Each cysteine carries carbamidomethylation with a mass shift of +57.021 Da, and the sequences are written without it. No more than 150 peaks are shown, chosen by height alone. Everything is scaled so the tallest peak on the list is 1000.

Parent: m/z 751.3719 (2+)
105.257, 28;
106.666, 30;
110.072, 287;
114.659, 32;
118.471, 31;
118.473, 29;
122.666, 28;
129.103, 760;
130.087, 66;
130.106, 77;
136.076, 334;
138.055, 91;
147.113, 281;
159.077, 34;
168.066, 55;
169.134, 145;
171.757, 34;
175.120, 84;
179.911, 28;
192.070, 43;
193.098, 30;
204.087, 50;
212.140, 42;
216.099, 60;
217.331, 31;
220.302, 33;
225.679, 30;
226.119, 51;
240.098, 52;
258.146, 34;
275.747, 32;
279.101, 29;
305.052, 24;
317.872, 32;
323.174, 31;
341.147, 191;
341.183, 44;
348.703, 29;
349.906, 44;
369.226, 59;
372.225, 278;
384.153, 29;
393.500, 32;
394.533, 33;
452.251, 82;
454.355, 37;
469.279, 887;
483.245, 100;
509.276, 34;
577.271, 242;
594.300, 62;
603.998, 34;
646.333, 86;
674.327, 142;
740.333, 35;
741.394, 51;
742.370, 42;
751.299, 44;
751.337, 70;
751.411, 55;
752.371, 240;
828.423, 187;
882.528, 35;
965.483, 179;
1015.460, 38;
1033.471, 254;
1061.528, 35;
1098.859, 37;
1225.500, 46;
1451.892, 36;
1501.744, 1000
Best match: [-17.0265]-QQTPVHSGSQPPQK (prob. 99%)
Modified residues: cyclisation to pyroglutamate on the N-terminus; Elemental formula: C64H100N20O22; Calculated monoisotopic mass: 1500.7321 Da; Precursor error: -1.9 ppm; Explained intensity: 66%; Bonds covered: 8 of 13; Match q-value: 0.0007; From protein: TATA box-binding protein-associated factor RNA polymerase I subunit C (Taf1c, Q6PDZ2); Protein positions: 817-830; Species: Mus musculus
Labelled peaks:
110.07	imm. H
129.10	y1-H2O
130.09	y1-NH3
130.11	y1-H2O isotope
147.11	y1
216.10	internal SQ
226.12	internal QP
240.10	b2
258.15	y2-NH3
323.17	internal QPP
341.15	b3
372.23	y3
452.25	y4-NH3
469.28	y4
483.25	y9^2
646.33	a6
674.33	b6
741.39	y7
742.37	prec-H2O^2
828.42	y8
965.48	y9
1015.46	b10-H2O
1033.47	b10
1501.74	prec

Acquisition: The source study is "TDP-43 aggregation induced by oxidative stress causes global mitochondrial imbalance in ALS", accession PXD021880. Sample: Mus musculus. enzyme=trypsin. MS instrument: Q Exactive HF. Multiply charged fragments may be listed at their singly charged m/z, since the data were charge-deconvoluted.